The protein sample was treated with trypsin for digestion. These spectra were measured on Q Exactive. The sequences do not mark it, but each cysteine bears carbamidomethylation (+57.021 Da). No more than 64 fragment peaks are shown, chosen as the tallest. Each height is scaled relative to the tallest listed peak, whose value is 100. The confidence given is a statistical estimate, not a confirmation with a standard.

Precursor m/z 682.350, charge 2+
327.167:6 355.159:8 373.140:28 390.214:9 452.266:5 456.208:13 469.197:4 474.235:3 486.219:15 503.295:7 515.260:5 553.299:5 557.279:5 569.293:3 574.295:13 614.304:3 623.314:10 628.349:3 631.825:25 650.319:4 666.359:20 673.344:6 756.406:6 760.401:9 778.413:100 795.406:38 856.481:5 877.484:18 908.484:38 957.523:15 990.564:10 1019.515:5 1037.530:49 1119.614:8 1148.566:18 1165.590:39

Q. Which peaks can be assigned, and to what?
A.
| m/z | ion |
|---|---|
| 1037.530 | y(8) |
| 1165.590 | y(9) |
| 795.406 | y(6) |
| 908.484 | y(7) |
| 631.825 | y(10)^2+ |
| 666.359 | y(5) |
| 1148.566 | y(9)-NH3 |
| 574.295 | y(9)-H2O^2+ |
| 456.208 | b(4) |
| 623.314 | y(10)-NH3^2+ |
| 390.214 | y(3) |
| 503.295 | y(4) |
| 673.344 | precursor-H2O^2+ |
| 327.167 | b(3) |
| 1019.515 | y(8)-H2O |
| 569.293 | b(5) |

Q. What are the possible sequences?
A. TPQEIEYLTNR
Match probability: 0.99

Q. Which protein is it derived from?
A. Malate dehydrogenase 2, peroxisomal (PMDH2, Q9ZP05), residues 237 to 247; number of other genes with the same peptide: 1.

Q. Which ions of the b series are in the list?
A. b3, b4 and b5.